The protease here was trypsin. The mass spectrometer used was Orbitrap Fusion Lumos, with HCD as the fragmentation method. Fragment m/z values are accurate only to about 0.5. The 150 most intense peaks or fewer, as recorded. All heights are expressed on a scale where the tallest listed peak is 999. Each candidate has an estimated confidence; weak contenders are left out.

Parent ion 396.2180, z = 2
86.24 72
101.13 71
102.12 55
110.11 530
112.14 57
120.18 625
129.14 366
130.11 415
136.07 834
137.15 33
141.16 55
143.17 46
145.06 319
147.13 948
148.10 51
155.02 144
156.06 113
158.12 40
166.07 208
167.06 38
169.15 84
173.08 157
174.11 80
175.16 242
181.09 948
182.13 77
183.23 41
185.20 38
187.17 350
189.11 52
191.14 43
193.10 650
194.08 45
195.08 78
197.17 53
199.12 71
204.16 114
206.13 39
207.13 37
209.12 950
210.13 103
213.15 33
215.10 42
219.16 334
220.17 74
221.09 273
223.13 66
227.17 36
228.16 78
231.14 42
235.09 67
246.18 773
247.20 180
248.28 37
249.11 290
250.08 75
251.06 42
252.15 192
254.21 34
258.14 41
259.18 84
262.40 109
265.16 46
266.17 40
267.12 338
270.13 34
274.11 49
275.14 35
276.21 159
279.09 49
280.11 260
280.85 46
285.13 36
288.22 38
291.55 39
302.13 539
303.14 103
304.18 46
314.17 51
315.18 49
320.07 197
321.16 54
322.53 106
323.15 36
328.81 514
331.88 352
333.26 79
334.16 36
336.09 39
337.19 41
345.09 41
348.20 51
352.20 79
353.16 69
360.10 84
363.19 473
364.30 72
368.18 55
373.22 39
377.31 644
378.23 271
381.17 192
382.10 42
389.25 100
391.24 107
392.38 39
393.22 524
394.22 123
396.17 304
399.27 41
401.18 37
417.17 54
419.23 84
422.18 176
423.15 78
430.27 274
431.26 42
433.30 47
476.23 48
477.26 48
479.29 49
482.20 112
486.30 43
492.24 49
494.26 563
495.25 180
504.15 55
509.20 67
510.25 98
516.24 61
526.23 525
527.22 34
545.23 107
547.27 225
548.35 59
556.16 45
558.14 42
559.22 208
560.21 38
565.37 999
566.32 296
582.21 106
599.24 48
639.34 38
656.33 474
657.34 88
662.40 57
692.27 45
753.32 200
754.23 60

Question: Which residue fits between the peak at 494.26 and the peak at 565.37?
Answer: The peaks are 71.11 apart, matching alanine (A) with residue mass 71.04.

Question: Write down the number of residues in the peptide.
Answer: The peptide is 7 residues long.

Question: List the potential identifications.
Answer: EPATFVK (prob. 0.99)

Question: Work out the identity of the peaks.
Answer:
- 565.37: y5
- 209.12: b2-H2O
- 147.13: y1
- 246.18: y2
- 120.18: immonium F
- 494.26: y4
- 393.22: y3
- 129.14: y1-H2O
- 331.88: y6++
- 566.32: y5 isotope
- 280.11: b3-H2O
- 381.17: b4-H2O
- 495.25: y4 isotope
- 394.22: y3 isotope
- 199.12: a2
- 662.40: y6
- 382.10: b4-H2O isotope
- 399.27: b4
- 227.17: b2
- 270.13: a3

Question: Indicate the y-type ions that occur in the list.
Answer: y1, y2, y3, y4, y5 and y6.